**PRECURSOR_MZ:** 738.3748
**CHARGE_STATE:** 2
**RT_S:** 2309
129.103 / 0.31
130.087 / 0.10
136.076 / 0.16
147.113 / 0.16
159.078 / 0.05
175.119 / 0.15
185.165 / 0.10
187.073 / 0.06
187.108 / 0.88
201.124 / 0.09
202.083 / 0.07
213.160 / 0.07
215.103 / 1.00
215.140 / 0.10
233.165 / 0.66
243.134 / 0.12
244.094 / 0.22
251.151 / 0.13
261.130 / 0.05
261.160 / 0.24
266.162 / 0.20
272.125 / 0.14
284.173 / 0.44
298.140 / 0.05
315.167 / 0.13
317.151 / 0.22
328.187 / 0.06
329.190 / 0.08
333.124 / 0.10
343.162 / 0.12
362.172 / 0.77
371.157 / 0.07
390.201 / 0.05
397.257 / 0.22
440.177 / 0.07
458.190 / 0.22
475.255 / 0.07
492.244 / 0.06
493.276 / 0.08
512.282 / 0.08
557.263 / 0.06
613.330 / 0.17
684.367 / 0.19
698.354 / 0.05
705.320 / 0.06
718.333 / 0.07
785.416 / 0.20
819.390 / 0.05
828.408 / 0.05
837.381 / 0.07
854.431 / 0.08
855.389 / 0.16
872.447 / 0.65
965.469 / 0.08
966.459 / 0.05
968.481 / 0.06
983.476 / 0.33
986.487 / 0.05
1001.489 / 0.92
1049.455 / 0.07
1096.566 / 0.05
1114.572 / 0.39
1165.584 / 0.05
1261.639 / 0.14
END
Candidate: N[Deamidated]VFIESTATDLHK
Conf.: 95%
PTMs: deamidation on N1; Theoretical neutral mass: 1474.7304 Da; Precursor error: +3.2 ppm; Intensity explained: 73%; Bond coverage: 11 of 12; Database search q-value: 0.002; Order taken from the database: N1-V2
Interpreted peaks: {"y1-H2O": 129.103, "y1-NH3": 130.087, "y1": 147.113, "a2": 187.108, "b2": 215.103, "int. IE-CO": 215.140, "int. FI-CO": 233.165, "int. IE": 243.134, "int. LH": 251.151, "int. FI": 261.160, "y2-H2O": 266.162, "y2": 284.173, "b3": 362.172, "int. FIE": 390.201, "y3": 397.257, "b4": 475.255, "y9-H2O++": 492.244, "y4": 512.282, "y5": 613.330, "y6": 684.367, "y7": 785.416, "y8-H2O": 854.431, "y8": 872.447, "y9-H2O": 983.476, "y9": 1001.489, "y10-H2O": 1096.566, "y10": 1114.572, "y11": 1261.639}

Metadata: Coral skeleton with tissue was lysed in 5% SDS by brushing and tip sonication, then reduced (DTT), alkylated (CAA) and trypsin-digested on micro S-traps; label-free bottom-up LC-MS/MS on an Orbitrap Fusion Lumos. Experimental condition: organism: Pseudodiploria clivosa; material: coral nubbin (tissue with skeleton). Protease: trypsin. Measurements were performed with Orbitrap Fusion Lumos as the instrument.